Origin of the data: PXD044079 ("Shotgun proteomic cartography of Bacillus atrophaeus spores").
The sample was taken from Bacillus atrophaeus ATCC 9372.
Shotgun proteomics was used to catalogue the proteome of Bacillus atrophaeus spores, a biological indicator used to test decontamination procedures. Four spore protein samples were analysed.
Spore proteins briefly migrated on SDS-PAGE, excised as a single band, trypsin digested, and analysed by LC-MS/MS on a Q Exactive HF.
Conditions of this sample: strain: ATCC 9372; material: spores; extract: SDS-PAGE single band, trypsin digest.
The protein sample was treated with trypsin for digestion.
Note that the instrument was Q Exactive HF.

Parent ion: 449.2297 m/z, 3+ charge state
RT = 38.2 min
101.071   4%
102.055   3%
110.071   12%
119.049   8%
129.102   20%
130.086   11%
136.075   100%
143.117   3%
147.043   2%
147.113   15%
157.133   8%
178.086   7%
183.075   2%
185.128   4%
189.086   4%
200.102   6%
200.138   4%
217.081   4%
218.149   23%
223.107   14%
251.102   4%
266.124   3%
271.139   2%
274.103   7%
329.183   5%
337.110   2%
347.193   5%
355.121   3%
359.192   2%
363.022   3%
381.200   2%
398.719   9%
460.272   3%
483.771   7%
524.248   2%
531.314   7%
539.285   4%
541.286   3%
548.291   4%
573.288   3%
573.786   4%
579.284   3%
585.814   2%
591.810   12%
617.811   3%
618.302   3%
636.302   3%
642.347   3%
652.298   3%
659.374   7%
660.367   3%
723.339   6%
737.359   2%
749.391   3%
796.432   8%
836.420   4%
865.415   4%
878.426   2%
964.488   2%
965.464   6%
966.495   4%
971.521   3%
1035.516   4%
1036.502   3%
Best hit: YSEGLHQAIEAK
ID confidence: 99%
Mods: none; Mass error: -0.1 ppm; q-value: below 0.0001; From protein: Protein translocase subunit SecA (secA, A0ABM5M1H7); Location: 329-340; Organism: Bacillus atrophaeus; Observed mass: 1344.667 Da; Order not shown by the fragments: G4-L5
Assigned peaks:
- imm. Y, 136.08
- y2, 218.15
- y1-H2O, 129.10
- y1, 147.11
- a2, 223.11
- y11^2, 591.81
- imm. H, 110.07
- y1-NH3, 130.09
- y7^2, 398.72
- y7, 796.43
- int AI-CO, 157.13
- y6, 659.37
- y9^2, 483.77
- int SEG, 274.10
- y5, 531.31
- int QA, 200.10
- y3-H2O, 329.18
- y3, 347.19
- y2-H2O, 200.14
- int SE, 217.08
- y10^2, 548.29
- b2, 251.10
- y10-H2O^2, 539.29
- imm. Q, 101.07
- int AI, 185.13
- int SE-CO, 189.09
- int HQ, 266.12
- imm. E, 102.06
- y6-NH3, 642.35
- y4, 460.27